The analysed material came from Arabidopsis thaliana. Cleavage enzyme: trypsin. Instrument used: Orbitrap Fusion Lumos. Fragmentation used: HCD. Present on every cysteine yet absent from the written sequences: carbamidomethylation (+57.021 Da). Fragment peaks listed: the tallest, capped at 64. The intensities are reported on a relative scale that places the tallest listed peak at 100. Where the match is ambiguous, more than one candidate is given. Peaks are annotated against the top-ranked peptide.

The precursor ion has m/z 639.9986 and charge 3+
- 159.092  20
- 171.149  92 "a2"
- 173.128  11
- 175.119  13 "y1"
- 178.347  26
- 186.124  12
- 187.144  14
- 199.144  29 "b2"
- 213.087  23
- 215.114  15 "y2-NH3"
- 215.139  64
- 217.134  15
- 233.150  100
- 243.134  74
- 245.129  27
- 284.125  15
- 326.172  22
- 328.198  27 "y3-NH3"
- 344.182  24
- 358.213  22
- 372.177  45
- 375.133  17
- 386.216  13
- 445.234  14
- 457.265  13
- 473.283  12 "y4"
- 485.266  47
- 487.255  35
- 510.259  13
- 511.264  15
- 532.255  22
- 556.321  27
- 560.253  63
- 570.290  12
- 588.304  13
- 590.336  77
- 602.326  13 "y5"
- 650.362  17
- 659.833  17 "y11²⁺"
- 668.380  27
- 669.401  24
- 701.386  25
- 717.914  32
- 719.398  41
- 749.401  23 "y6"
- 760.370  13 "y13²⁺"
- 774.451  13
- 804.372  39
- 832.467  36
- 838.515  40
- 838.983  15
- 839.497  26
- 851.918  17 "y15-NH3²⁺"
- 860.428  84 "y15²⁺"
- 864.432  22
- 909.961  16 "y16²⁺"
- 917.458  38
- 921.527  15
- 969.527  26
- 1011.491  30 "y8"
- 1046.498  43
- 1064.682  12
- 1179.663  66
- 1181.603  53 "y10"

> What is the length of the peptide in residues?
Residues: 17.

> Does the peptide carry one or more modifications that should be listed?
No, none to report.

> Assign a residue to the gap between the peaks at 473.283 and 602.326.
The gap equals 129.043 and corresponds to glutamate (E), which has a residue mass of 129.043.

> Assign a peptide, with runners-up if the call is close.
- VVSLNSHGLFDFEQLGR	0.99

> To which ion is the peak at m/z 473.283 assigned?
The peak at m/z 473.283 belongs to y4, i.e. the last 4 residues (QLGR), charge 1+.